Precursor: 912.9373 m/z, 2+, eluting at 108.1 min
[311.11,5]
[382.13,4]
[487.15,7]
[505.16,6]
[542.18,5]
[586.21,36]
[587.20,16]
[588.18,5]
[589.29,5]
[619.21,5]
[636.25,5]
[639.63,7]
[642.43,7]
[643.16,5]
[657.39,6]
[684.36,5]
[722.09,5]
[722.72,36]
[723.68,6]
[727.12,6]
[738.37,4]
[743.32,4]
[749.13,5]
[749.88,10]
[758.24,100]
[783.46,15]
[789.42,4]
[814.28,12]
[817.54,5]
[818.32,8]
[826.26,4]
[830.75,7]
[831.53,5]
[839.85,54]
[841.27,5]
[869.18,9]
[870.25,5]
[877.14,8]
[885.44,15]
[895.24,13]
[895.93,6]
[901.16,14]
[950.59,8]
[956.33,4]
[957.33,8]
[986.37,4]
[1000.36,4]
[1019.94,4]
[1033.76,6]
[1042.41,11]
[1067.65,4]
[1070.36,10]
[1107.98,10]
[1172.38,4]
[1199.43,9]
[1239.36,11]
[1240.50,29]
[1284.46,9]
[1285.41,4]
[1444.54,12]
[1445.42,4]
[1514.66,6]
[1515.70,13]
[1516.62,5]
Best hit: (tmt)-QEVPSWLENMAYE (weak, 40%)
Observed mass: 1823.860 Da
Fragment annotation: 311.11 y2 | 382.13 y3 | 487.15 b2 | 586.21 b3 | 587.20 b3 iso1 | 869.18 y7 | 870.25 y7 iso1 | 956.33 b6 | 1239.36 y10 | 1284.46 a9 | 1514.66 b11

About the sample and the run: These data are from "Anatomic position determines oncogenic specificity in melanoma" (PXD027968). The sample was obtained from Homo sapiens. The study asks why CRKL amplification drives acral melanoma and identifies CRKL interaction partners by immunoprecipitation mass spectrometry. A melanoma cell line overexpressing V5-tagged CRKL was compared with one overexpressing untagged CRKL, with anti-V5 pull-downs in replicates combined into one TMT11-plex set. Recorded for this sample: strain: WM3918; material: melanoma cells; genotype: CRKL overexpression; extract: anti-V5 immunoprecipitation; multiplexed groups: V5-tagged CRKL bait (6 replicates) and untagged CRKL control (5 replicates). Proteins were subjected to digestion with trypsin. These are CID spectra acquired on Orbitrap Fusion Lumos. Fragment m/z values are accurate only to about 0.5.